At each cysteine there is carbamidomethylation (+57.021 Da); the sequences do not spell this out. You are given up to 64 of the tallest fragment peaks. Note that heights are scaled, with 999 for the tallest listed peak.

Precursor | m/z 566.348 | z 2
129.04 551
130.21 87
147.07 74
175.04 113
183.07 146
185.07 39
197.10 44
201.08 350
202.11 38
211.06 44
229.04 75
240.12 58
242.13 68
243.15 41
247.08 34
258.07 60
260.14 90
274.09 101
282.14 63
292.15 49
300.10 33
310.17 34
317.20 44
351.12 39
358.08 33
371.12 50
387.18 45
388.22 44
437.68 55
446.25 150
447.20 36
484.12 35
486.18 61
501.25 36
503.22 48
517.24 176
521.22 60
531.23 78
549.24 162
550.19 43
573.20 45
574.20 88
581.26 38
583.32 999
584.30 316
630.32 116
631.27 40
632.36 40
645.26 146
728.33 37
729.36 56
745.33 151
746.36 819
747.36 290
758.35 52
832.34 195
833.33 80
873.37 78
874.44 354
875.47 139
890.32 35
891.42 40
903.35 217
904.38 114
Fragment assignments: y1 +R = 175.04 | y2 +V = 274.09 | y3 +I = 387.18 | y4 +V = 486.18 | y5 +P = 583.32 | y5^2 = 292.15 | y6 +Y = 746.36 | y7 +K = 874.44 | y7^2 = 437.68 | b3 +SGI = 258.07 | b5 +KY = 549.24 | b7 +PV = 745.33 | y6-NH3 = 729.36 | b3-H2O = 240.12 | b5-H2O = 531.23 | a4 = 358.08 | a5 = 521.22 | b5 iso1 = 550.19 | y5 iso1 = 584.30 | y6 iso1 = 747.36 | y7 iso1 = 875.47
Rank 1: SGIKYPVIVR
Est. probability: 99%
Mods: none
Chemical formula: C53H90N14O13
Share of listed intensity explained: 51%
Backbone bonds with an ion: 7 of 9
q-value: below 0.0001
Protein: Photosystem I reaction center subunit IV (psaE, Q117D3)
Organism: Trichodesmium erythraeum

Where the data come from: Sample: Trichodesmium erythraeum IMS101. Sample details: strain: IMS101. Cleavage enzyme: trypsin. Data acquired on Orbitrap Fusion. Expect fragment mass errors of up to 0.5 m/z.